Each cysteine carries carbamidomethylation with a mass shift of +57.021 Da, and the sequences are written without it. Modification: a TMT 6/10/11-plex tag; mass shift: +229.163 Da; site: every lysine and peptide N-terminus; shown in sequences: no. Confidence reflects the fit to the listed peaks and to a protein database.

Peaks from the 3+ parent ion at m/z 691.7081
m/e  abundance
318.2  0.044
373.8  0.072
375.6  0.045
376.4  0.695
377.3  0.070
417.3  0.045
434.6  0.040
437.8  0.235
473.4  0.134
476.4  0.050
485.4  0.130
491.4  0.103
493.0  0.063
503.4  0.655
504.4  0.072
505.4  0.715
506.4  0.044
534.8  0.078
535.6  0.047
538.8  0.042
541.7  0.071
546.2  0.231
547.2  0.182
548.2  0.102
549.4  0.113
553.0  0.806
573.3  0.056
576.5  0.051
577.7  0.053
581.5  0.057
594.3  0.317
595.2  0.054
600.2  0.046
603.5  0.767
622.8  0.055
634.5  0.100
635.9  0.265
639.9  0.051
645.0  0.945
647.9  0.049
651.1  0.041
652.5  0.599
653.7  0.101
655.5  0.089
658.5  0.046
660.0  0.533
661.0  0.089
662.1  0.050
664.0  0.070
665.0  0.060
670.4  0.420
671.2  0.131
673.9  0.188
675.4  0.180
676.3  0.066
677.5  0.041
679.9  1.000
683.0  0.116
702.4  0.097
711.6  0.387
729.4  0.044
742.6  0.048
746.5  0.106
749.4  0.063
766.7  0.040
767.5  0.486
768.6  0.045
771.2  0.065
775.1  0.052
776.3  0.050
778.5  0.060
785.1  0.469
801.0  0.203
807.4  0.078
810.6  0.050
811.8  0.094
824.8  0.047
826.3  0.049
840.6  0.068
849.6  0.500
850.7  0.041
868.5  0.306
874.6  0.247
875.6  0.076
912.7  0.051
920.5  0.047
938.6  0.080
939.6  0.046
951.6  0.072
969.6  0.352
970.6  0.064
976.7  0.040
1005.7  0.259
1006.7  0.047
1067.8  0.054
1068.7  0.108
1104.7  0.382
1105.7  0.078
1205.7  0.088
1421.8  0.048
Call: FGIQAQMVTTDFQ(deam)K
Confidence: 99%
Molecular formula: C88[13C]8H151N19[15N]2O27S
Theoretical neutral mass: 2072.1018 Da
Bond coverage: 10 of 13
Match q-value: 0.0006
From protein: Proteasome subunit beta type-3 (PSMB3, P49720)
Neutral mass: 2072.102 Da
Matched peaks: b10-18(2+) (645.0) | b8(2+) (553.0) | b9(2+) (603.5) | y2 (505.4) | y1 (376.4) | b7(2+) (503.4) | y3 (652.5) | b13(2+) (849.6) | y4 (767.5) | b12(2+) (785.1) | b11(2+) (711.6) | b8 (1104.7) | y6 (969.6) | y5 (868.5) | b7 (1005.7) | b6 (874.6) | b6(2+) (437.8) | b4 (675.4) | y6(2+) (485.4) | y7 (1068.7) | b5 (746.5) | y3-18 (634.5) | b11-18(2+) (702.4) | y9-18(2+) (655.5) | b9 (1205.7) | y7(2+) (534.8) | b8 isotope (1105.7) | b6 isotope (875.6) | y6-18 (951.6) | b4 isotope (676.3) | y6 isotope (970.6) | y4-18 (749.4) | b11 (1421.8) | b7 isotope (1006.7) | b4-17 (658.5) | y4 isotope (768.6) | y2 isotope (506.4)

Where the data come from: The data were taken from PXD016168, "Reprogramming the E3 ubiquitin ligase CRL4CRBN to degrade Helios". Taxonomy: Homo sapiens. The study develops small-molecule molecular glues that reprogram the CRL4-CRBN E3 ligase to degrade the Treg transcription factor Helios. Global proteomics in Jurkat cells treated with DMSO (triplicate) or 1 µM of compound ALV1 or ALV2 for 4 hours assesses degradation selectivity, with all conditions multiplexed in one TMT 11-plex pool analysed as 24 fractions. The proteins were cleaved with trypsin. For these measurements the instrument was Orbitrap Fusion Lumos and fragmentation was done by CID. The fragment scans are low resolution (about ±0.5 m/z).